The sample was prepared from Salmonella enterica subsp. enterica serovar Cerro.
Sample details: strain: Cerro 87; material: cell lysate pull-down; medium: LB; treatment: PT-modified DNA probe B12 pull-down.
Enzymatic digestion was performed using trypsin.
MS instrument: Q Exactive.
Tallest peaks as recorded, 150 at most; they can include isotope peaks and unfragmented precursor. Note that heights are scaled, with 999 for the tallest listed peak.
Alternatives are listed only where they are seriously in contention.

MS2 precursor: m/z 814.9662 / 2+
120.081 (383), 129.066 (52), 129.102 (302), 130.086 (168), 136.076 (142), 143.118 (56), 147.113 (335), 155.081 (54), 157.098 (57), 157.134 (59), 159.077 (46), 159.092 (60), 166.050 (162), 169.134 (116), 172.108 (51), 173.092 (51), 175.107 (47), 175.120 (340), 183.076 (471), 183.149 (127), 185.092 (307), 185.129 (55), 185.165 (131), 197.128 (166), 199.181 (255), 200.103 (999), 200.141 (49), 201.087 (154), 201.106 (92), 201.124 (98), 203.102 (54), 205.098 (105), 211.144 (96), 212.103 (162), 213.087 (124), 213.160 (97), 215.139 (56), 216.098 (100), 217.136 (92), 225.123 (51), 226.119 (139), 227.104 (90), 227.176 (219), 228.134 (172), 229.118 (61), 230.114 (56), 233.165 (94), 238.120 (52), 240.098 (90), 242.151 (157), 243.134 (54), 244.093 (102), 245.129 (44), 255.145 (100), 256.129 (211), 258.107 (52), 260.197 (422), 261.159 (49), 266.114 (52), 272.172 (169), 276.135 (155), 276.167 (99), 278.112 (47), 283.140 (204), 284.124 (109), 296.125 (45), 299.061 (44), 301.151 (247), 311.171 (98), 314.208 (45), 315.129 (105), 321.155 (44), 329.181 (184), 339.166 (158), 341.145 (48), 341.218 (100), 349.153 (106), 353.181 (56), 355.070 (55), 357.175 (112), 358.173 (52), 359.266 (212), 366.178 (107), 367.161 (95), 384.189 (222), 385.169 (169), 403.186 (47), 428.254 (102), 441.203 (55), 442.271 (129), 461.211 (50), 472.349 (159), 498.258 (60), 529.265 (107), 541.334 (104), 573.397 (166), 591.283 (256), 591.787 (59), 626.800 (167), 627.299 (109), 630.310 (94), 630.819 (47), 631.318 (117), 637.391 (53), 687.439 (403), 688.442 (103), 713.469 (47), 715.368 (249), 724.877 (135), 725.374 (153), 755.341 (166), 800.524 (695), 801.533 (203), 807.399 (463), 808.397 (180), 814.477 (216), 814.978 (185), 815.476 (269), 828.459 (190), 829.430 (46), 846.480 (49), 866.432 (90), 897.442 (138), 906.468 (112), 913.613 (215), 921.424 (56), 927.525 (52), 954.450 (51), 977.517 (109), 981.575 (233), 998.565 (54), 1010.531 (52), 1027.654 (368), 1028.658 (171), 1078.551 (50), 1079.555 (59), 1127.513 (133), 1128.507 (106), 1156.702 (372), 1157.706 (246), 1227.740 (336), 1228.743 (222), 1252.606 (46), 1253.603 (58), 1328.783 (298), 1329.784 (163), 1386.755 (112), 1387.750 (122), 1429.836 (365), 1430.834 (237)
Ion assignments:
147.113: y1
260.197: y2
359.266: y3
472.349: y4
573.397: y5
687.439: y6
800.524: y7
913.613: y8
1027.654: y9
1156.702: y10
1227.740: y11
1328.783: y12
1429.836: y13
200.103: b2
301.151: b3
129.102: y1-H2O
130.086: y1-NH3
183.076: b2-NH3
283.140: b3-H2O
284.124: b3-NH3
384.189: b4-H2O
385.169: b4-NH3
172.108: a2
311.171: INT-H2O internal
314.208: TLV internal
315.129: AEN internal
329.181: INT internal
339.166: ENI-H2O internal
341.218: NII internal
357.175: ENI internal
403.186: TTAE internal
428.254: NTLV internal
201.106: b2 isotope
688.442: y6 isotope
801.533: y7 isotope
1028.658: y9 isotope
1157.706: y10 isotope
1228.743: y11 isotope
1329.784: y12 isotope
1430.834: y13 isotope
Peptide: AQTTAENIINTLVIK [near certain]
PTMs: none
Formula: C71H125N19O24
Calculated monoisotopic mass: 1627.9145 Da
Error: +2.1 ppm
Share of listed intensity explained: 44%
Bond coverage: 13 of 14
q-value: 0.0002
From protein: Inner membrane lipoprotein DcrB (dcrB, A0A2T9Q9L1)
Protein's organism: Salmonella enterica
Residues the ladder does not order: A1-Q2